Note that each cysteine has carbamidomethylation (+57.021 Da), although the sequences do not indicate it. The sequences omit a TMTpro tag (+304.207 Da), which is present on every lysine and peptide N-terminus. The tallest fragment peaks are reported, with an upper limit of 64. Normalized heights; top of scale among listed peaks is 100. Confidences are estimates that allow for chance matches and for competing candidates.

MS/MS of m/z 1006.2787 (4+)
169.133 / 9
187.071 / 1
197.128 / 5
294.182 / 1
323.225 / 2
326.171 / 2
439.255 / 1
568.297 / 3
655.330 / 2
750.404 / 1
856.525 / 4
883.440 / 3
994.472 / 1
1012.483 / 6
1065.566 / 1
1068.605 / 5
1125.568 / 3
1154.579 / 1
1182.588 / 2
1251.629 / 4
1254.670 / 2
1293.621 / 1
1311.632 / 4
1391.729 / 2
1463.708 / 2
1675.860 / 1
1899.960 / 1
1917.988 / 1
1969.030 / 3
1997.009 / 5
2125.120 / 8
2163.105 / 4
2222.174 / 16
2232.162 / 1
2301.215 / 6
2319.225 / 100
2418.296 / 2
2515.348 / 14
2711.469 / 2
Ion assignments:
856.525 y(8)
1068.605 y(10)
1254.670 y(12)
1391.729 y(13)
1899.960 y(19)-H2O
1997.009 y(20)-H2O
Putative peptide: PVELESLDELGEPVPVPPGVGSEHGEPDLVIEVAGR
Conf.: low, 60%
Also possible: anything else - low, 40%
Measured neutral mass: 4021.086 Da

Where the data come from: Sample organism: Rattus norvegicus. Sample conditions: material: hippocampus; time: young adult (8 weeks old at start); tmt mix: ethanol gavage and water gavage rats; fraction: 12. The protease used was trypsin. Tandem mass spectra were obtained on Q Exactive HF.